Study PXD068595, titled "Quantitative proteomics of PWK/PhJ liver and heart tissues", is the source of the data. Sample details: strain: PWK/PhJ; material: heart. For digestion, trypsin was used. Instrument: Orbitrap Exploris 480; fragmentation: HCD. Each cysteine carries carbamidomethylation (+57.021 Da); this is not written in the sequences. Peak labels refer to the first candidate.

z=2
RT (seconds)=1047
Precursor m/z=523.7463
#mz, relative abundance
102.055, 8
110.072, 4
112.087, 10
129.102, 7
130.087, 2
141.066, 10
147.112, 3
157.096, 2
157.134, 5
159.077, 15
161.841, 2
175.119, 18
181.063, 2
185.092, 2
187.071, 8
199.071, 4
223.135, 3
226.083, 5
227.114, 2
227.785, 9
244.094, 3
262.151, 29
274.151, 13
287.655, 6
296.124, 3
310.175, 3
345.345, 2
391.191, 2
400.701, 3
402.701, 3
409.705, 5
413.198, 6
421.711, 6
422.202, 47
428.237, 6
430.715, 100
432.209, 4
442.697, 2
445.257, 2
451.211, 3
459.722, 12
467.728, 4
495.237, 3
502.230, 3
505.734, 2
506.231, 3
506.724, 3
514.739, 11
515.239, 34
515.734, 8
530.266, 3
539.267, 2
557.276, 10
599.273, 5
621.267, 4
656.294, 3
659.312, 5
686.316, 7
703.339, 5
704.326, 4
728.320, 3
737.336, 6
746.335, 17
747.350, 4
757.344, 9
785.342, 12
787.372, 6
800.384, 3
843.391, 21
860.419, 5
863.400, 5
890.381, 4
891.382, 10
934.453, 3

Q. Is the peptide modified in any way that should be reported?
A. No reportable modification.

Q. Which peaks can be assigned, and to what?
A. 102.055 -> Imm-E; 112.087 -> Imm-R-NH3; 157.096 -> internal PS-CO; 159.077 -> a2; 175.119 -> y1; 185.092 -> internal PS; 187.071 -> b2; 262.151 -> y2; 274.151 -> y4 2+; 391.191 -> y3; 421.711 -> y7-H2O 2+; 422.202 -> y7-NH3 2+; 430.715 -> y7 2+; 495.237 -> y8 2+; 514.739 -> precursor-H2O 2+; 530.266 -> y4-NH3; 599.273 -> internal PSERE; 656.294 -> b6; 659.312 -> y5-NH3; 746.335 -> y6-NH3; 757.344 -> a7; 785.342 -> b7; 843.391 -> y7-NH3; 860.419 -> y7

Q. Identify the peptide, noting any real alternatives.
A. GEPSERESR
Reliability: very strong, 98%